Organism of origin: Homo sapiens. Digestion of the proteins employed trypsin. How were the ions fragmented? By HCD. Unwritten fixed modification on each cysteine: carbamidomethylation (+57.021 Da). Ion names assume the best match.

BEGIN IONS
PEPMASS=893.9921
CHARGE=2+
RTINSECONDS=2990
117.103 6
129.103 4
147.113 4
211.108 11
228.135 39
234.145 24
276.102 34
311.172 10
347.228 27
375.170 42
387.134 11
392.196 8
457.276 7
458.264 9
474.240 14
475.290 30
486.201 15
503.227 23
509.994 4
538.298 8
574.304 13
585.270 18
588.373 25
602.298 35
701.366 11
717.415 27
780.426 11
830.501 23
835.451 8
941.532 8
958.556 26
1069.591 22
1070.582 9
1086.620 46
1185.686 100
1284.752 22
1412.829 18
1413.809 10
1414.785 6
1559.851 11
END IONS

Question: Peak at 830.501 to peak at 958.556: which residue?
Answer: Taking the difference yields 128.055, in agreement with glutamine (Q), residue mass 128.059.

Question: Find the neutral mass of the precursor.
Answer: The m/z less the proton mass (1.00728), all multiplied by 2, is 1785.970 Da.

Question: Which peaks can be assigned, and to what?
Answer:
147.113  y_1
234.145  y_2
347.228  y_3
475.290  y_4
588.373  y_5
717.415  y_6
830.501  y_7
958.556  y_8
1086.620  y_9
1185.686  y_10
1284.752  y_11
1412.829  y_12
1559.851  y_13
780.426  y_13++
228.135  b_2
375.170  b_3
503.227  b_4
602.298  b_5
701.366  b_6
129.103  y_1-H2O
457.276  y_4-H2O
458.264  y_4-NH3
941.532  y_8-NH3
1069.591  y_9-NH3
835.451  y_14-H2O++
211.108  b_2-NH3
311.172  b_3-CH4SO
486.201  b_4-NH3
538.298  b_5-CH4SO
585.270  b_5-NH3
574.304  a_5
276.102  internal QM[Oxidation]
474.240  internal M[Oxidation]QVV

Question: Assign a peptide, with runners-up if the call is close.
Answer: VQM[Oxidation]QVVQQLEIQLSK 0.99